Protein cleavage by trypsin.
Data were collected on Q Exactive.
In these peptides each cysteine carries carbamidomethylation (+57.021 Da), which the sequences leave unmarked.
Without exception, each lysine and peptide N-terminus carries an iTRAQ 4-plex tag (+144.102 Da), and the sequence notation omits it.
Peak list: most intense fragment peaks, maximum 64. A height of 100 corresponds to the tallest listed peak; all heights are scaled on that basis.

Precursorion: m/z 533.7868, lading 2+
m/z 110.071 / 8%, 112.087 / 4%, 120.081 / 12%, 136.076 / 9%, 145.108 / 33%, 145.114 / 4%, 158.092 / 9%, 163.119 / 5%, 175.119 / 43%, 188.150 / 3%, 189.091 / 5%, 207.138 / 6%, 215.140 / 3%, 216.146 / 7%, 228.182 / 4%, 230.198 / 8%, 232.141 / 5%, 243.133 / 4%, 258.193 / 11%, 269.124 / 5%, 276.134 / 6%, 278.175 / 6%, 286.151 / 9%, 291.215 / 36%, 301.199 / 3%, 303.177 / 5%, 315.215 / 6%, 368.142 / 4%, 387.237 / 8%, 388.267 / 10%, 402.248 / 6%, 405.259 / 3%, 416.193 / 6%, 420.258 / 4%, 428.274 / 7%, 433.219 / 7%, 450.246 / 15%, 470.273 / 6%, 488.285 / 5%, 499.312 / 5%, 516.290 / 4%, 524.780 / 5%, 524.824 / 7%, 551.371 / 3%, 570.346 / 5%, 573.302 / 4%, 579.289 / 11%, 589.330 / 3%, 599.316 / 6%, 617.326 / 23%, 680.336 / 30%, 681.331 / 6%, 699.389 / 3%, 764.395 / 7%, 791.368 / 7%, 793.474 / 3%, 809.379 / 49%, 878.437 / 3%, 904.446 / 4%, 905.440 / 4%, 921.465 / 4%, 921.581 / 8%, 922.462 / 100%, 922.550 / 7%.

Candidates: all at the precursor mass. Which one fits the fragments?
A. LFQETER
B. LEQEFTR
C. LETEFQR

Choice C (LETEFQR). Matched b and y ions per candidate: 4 for A, 5 for B and 11 for C.

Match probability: 99%
Marked peaks: {"809.379": "y(6)", "175.119": "y(1)", "145.108": "whole tag", "680.336": "y(5)", "617.326": "b(4)", "450.246": "y(3)", "120.081": "F immonium", "258.193": "b(1)", "579.289": "y(4)", "158.092": "y(1)-NH3", "286.151": "y(2)-NH3", "230.198": "a(1)", "387.237": "b(2)", "791.368": "y(6)-H2O", "764.395": "b(5)", "433.219": "y(3)-NH3", "470.273": "b(3)-H2O", "599.316": "b(4)-H2O", "276.134": "int FQ", "303.177": "y(2)", "488.285": "b(3)", "524.780": "prec-H2O++", "112.087": "R-NH3 immonium", "589.330": "a(4)"}